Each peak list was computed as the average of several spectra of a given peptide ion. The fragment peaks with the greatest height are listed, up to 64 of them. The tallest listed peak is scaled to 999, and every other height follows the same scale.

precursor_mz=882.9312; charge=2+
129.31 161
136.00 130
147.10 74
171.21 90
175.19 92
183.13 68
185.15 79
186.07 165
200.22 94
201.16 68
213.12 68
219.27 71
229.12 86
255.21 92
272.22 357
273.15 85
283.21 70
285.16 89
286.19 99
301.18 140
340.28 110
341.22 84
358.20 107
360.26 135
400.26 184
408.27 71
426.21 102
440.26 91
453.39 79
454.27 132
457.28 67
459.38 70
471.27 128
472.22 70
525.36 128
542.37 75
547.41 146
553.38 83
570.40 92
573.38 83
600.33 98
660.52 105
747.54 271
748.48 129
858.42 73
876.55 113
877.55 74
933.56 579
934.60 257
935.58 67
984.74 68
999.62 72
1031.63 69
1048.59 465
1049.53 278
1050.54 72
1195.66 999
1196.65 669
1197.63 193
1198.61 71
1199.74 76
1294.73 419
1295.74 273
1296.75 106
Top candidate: LGDGQVFDGESLFQPR
Confidence in the match: 99%
Lower-ranked matches: none
Modifications: none
Explained intensity: 65%
Cleavages seen: 13 of 15
What each peak is:
129.31 161 unknown
136.00 130 unknown
147.10 74 unknown
171.21 90 b2
175.19 92 y1
183.13 68 unknown
185.15 79 unknown
186.07 165 unknown
200.22 94 unknown
201.16 68 unknown
213.12 68 unknown
219.27 71 unknown
229.12 86 unknown
255.21 92 y2-NH3
272.22 357 y2
273.15 85 unknown
283.21 70 unknown
285.16 89 unknown
286.19 99 b3
301.18 140 unknown
340.28 110 unknown
341.22 84 unknown
358.20 107 unknown
360.26 135 unknown
400.26 184 y3
408.27 71 unknown
426.21 102 unknown
440.26 91 unknown
453.39 79 b5-H2O
454.27 132 b5-NH3
457.28 67 unknown
459.38 70 unknown
471.27 128 b5
472.22 70 unknown
525.36 128 unknown
542.37 75 a6
547.41 146 y4
553.38 83 b6-NH3
570.40 92 b6
573.38 83 unknown
600.33 98 unknown
660.52 105 y5
747.54 271 y6
748.48 129 y6 iso1
858.42 73 y7-H2O
876.55 113 y7
877.55 74 y7 iso1
933.56 579 y8
934.60 257 y8 iso1
935.58 67 unknown
984.74 68 unknown
999.62 72 unknown
1031.63 69 y9-NH3
1048.59 465 y9
1049.53 278 y9 iso1
1050.54 72 unknown
1195.66 999 y10
1196.65 669 y10 iso1
1197.63 193 unknown
1198.61 71 unknown
1199.74 76 unknown
1294.73 419 y11
1295.74 273 y11 iso1
1296.75 106 unknown

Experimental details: Species of origin: Zea mays. Method used for fragmentation: HCD. The fragment scans are low resolution (about ±0.5 m/z).